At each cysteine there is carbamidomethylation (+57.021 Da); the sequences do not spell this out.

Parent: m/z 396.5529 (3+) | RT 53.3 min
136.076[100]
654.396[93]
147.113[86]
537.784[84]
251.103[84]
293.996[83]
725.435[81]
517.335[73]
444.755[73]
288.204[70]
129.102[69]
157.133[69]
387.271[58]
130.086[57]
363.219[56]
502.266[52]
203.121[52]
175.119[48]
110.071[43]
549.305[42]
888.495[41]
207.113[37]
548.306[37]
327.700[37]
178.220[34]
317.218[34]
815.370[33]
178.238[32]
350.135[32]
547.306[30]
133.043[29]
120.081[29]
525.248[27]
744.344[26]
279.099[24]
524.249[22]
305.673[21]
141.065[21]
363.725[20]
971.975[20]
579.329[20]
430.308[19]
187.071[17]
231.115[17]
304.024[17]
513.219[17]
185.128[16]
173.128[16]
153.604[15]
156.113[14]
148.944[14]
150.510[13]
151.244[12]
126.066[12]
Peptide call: LADYAHSLGLK 0.99
Precursor error: +1.9 ppm
Bonds covered: 9 of 10
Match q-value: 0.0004
Source protein: Alpha-N-acetylgalactosaminidase (Naga, Q9QWR8)
Location: 105-115
Measured neutral mass: 1186.637 Da
Cleavage: one end was not made by the enzyme
Residues the ladder does not order: G9-L10
Annotation: immonium H 110.07, y1-H2O 129.10, y1-NH3 130.09, immonium Y 136.08, y1 147.11, a2 157.13, b2 185.13, int. AD 187.07, int. DY-CO 251.10, int. DY 279.10, y3 317.22, y6(2+) 327.70, int. ADY 350.14, y7(2+) 363.22, y4 430.31, y8(2+) 444.76, y9(2+) 502.27, y5 517.34, y10(2+) 537.78, y6 654.40, y7 725.44, y8 888.50

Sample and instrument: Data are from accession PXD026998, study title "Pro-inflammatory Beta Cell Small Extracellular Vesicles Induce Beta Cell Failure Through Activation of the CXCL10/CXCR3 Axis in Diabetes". Source organism: Mus musculus. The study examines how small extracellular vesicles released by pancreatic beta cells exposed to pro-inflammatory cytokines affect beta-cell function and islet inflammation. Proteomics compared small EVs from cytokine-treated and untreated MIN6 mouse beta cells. The protease here was trypsin. Fragmentation by HCD; spectra measured on Orbitrap Fusion Lumos.